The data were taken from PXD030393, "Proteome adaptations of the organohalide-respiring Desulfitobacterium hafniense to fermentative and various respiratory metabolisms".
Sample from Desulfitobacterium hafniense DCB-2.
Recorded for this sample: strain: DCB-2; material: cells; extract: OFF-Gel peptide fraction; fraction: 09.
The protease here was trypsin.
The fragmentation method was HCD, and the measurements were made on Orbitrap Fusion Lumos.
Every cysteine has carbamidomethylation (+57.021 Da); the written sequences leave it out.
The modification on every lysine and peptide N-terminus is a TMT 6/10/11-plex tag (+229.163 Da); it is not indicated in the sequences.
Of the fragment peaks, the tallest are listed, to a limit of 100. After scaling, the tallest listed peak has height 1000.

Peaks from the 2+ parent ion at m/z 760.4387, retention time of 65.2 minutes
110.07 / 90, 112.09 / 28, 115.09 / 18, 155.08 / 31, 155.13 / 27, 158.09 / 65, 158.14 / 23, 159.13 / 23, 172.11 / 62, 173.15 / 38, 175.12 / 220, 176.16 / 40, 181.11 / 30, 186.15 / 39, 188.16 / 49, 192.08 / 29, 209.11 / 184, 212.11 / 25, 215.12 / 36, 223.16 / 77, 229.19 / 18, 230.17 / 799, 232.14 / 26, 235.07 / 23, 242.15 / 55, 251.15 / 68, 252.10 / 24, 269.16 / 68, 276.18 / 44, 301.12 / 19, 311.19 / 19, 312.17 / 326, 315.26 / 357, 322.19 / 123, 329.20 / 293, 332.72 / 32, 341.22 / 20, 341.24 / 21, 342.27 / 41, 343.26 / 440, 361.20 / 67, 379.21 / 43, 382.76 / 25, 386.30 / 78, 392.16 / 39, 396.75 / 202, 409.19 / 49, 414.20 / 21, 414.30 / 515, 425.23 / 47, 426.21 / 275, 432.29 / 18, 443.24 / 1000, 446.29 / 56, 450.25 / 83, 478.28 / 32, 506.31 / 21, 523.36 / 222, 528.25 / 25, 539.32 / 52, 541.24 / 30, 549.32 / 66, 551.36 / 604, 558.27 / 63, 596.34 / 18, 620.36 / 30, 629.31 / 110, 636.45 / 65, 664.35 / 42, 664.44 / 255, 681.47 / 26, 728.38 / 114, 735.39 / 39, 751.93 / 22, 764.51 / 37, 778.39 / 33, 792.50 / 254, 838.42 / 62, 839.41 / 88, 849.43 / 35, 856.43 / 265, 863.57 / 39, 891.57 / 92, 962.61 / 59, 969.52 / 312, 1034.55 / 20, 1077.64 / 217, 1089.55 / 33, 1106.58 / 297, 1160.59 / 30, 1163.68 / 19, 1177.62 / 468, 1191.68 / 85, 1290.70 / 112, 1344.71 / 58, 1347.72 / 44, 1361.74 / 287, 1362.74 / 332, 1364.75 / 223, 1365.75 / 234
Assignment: IAHIQVADNPGR
Certainty: confident
Elemental formula: C63[13C]4H111N20[15N]O19 | Precursor mass error: +10.4 ppm | Share of listed intensity explained: 78% | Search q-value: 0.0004 | From protein: Hydroxypyruvate isomerase (Dhaf_1174, B8G117) | Residues: 204-215 | Protein's organism: Desulfitobacterium hafniense | Peptide ends: one end was not made by the enzyme | Residues whose order the peaks leave open: none
Fragment annotation: Imm-H (110.07); Imm-R-NH3 (112.09); internal-PG (155.08); y1-NH3 (158.09); y1 (175.12); internal-AH-CO (181.11); internal-AH (209.11); internal-NP (212.11); y2-NH3 (215.12); internal-HI-CO (223.16); cleaved tag (230.17); y2 (232.14); internal-IQ (242.15); internal-HI (251.15); internal-ADN (301.12); y3-H2O (311.19); y3-NH3 (312.17); a1 (315.26); internal-AHI (322.19); y3 (329.20); internal-IQV (341.22); b1 (343.26); internal-HIQ (379.21); a2 (386.30); internal-QVAD (414.20); b2 (414.30); y4-H2O (425.23); y4-NH3 (426.21); y4 (443.24); b6^2 (446.29); internal-AHIQ (450.25); internal-HIQV (478.28); a3 (523.36); b8^2 (539.32); y5-NH3 (541.24); b3 (551.36); y5 (558.27); b9^2 (596.34); y6 (629.31); a4 (636.45); b4 (664.44); y7 (728.38); parent-NH3^2 (751.93); a5 (764.51); b5 (792.50); y8-H2O (838.42); y8-NH3 (839.41); y8 (856.43); a6 (863.57); b6 (891.57); b7 (962.61); y9 (969.52); b8 (1077.64); y10-NH3 (1089.55); y10 (1106.58); y11-NH3 (1160.59); a9 (1163.68); y11 (1177.62); b9 (1191.68)